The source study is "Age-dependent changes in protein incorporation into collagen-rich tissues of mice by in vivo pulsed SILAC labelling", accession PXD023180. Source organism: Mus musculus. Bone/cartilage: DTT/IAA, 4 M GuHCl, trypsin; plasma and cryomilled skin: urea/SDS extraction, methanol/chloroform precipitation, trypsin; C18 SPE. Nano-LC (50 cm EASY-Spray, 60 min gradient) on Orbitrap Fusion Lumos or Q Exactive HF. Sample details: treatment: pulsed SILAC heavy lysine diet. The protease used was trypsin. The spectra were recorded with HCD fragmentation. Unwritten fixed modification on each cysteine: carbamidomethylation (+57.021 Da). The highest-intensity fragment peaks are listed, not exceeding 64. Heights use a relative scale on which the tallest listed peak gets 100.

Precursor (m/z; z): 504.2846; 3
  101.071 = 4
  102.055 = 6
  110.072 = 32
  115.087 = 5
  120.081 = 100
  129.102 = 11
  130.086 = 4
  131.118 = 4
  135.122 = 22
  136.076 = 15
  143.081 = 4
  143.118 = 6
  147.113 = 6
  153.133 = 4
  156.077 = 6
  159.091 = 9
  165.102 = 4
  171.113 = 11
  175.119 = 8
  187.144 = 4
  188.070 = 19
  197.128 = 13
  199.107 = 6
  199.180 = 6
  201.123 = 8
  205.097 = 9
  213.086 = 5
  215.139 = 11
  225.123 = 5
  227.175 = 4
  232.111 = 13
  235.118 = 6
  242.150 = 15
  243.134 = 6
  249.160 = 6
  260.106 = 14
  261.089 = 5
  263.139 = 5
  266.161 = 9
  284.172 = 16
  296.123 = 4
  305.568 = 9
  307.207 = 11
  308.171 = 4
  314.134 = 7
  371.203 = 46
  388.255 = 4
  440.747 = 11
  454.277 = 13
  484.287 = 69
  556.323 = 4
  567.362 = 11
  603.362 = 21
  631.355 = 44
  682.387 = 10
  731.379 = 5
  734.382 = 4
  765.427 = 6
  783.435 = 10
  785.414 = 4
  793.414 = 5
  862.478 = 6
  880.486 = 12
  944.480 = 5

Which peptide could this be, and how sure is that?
{"RVDLFPTDIGLHK": 0.99}

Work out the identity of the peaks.
- imm. H, 110.072
- b2-NH3++, 120.081
- y1-H2O, 129.102
- y1-NH3, 130.086
- int(IG-CO), 143.118
- y1, 147.113
- int(IG), 171.113
- int(PT), 199.107
- y2-H2O, 266.161
- y2, 284.172
- int(PTD-H2O), 296.123
- int(GLH), 308.171
- int(PTD), 314.134
- b3, 371.203
- y8++, 440.747
- y4, 454.277
- b4, 484.287
- y5, 567.362
- a5, 603.362
- b5, 631.355
- y6, 682.387
- y7-H2O, 765.427
- y7, 783.435
- y8-H2O, 862.478
- y8, 880.486
- b8, 944.480

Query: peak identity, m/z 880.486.
Assignment for m/z 880.486: y8, i.e. the last 8 residues (PTDIGLHK), charge 1+.